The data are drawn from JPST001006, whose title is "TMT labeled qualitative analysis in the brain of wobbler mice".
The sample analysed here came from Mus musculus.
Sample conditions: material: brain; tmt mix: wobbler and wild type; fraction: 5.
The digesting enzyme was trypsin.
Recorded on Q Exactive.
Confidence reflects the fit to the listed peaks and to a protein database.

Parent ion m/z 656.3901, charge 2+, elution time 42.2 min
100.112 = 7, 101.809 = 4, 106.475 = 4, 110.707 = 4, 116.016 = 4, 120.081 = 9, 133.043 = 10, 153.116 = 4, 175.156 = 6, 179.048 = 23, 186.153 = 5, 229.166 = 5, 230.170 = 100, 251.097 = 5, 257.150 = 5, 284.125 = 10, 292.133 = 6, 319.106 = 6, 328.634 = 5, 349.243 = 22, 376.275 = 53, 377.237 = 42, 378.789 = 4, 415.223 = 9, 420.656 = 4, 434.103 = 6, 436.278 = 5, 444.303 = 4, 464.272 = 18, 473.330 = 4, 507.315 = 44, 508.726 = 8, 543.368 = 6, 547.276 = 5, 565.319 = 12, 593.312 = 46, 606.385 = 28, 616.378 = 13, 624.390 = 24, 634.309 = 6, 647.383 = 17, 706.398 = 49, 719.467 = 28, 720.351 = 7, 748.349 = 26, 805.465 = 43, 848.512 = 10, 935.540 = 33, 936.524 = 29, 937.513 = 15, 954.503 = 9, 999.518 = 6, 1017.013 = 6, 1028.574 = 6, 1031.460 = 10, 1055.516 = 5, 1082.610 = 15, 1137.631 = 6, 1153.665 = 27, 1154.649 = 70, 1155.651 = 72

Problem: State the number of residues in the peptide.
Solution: Its length is 7 residues.

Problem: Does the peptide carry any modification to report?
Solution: Yes. The peptide carries the following: a TMT 6/10/11-plex tag on the N-terminus and a TMT 6/10/11-plex tag on K7.

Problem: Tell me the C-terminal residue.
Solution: K, lysine.

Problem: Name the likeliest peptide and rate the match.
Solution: [TMT6plex]-FSELVMK[TMT6plex]
Confidence in the match: almost certain
Competing matches: none

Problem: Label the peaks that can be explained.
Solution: 376.275 y1 | 507.315 y2 | 606.385 y3 | 719.467 y4 | 848.512 y5 | 935.540 y6 | 377.237 b1 | 464.272 b2 | 593.312 b3 | 706.398 b4 | 805.465 b5 | 349.243 a1 | 436.278 a2 | 565.319 a3 | 647.383 parent-H2O++ | 120.081 imm(F) | 230.170 intact tag

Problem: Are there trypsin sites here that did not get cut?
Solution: Zero missed sites.

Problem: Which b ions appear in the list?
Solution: b1, b2, b3, b4 and b5.

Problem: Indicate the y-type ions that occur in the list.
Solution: y1, y2, y3, y4, y5 and y6.

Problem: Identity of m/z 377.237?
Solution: Ion: b1. m/z: 377.237. Corresponds to the first residue (F), charge 1+.